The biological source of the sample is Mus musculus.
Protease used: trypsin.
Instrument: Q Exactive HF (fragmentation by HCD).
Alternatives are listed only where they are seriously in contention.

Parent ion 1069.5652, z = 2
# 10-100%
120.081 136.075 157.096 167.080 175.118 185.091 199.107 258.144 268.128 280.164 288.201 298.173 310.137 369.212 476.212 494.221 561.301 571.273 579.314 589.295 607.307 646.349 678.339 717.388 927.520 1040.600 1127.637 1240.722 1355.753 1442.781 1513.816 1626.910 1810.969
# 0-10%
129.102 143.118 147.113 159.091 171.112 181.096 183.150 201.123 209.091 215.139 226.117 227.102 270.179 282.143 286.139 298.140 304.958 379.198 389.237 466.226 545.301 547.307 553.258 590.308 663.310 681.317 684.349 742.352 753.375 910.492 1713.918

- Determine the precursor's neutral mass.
  Mass (neutral) 2137.116 Da, computed as (m/z − 1.00728) × 2.

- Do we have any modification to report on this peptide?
  No reportable modification.

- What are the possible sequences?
  1. EPTPSIASDISLPIATQELR, probability 99%

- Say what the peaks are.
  {"157.096": "int(PS-28)", "167.080": "int(PS-18)", "175.118": "y1", "185.091": "int(PS)", "199.107": "a2", "201.123": "int(SI)", "209.091": "b2-18", "227.102": "b2", "268.128": "int(TPS-18)", "280.164": "int(PSI-18)", "286.139": "int(TPS)", "288.201": "y2", "298.173": "int(PSI)", "310.137": "b3-18", "369.212": "int(PSIA)", "494.221": "b5-18", "545.301": "y4", "571.273": "int(PSIASD)", "607.307": "b6-18", "646.349": "y5", "678.339": "b7-18", "717.388": "y6", "910.492": "y8-17", "927.520": "y8", "1040.600": "y9", "1127.637": "y10", "1240.722": "y11", "1355.753": "y12", "1442.781": "y13", "1513.816": "y14", "1626.910": "y15", "1713.918": "y16", "1810.969": "y17"}

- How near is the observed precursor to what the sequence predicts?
  Compared with the calculated m/z (1069.5706), the error amounts to -5.1 ppm.

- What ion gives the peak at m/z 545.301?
  The ion y4 accounts for m/z 545.301: the last 4 residues (QELR), charge 1+.

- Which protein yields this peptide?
  Extended synaptotagmin-2 (Esyt2, Q3TZZ7), residues 675 to 694.

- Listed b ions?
  b2.